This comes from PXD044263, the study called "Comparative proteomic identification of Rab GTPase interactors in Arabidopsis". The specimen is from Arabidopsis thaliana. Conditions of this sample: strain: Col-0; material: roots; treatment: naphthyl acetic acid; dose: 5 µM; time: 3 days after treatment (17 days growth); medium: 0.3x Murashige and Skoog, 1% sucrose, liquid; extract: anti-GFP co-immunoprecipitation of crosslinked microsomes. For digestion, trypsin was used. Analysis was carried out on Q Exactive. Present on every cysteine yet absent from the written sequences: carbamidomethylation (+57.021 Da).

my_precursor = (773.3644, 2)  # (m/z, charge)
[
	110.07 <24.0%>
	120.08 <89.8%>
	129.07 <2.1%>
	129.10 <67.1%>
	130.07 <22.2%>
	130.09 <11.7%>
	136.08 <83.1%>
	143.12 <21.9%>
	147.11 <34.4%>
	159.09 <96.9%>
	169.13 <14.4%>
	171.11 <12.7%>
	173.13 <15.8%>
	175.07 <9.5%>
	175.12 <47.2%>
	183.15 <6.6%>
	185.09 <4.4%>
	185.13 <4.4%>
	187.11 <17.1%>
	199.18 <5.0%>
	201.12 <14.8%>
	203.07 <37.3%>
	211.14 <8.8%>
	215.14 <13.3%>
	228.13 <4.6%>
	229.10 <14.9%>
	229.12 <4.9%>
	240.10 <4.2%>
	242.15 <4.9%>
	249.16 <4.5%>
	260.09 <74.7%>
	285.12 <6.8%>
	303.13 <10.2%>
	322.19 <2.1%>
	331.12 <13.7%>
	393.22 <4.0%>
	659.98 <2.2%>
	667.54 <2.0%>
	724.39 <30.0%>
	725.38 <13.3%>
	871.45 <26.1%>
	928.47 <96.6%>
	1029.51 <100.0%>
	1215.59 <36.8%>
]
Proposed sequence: SDGAWTGFSMLAFR
Estimated probability: 0.99
Mods: none | Precursor error: +3.9 ppm | Cleavages seen: 10 of 13 | Neutral mass: 1544.714 Da
Fragment annotation:
m/z 120.08: immonium F
m/z 129.07: internal GA
m/z 159.09: immonium W
m/z 175.07: a2
m/z 175.12: y1
m/z 185.13: internal LA
m/z 203.07: b2
m/z 260.09: b3
m/z 303.13: a4
m/z 322.19: y2
m/z 331.12: b4
m/z 393.22: y3
m/z 724.39: y6
m/z 871.45: y7
m/z 928.47: y8
m/z 1029.51: y9
m/z 1215.59: y10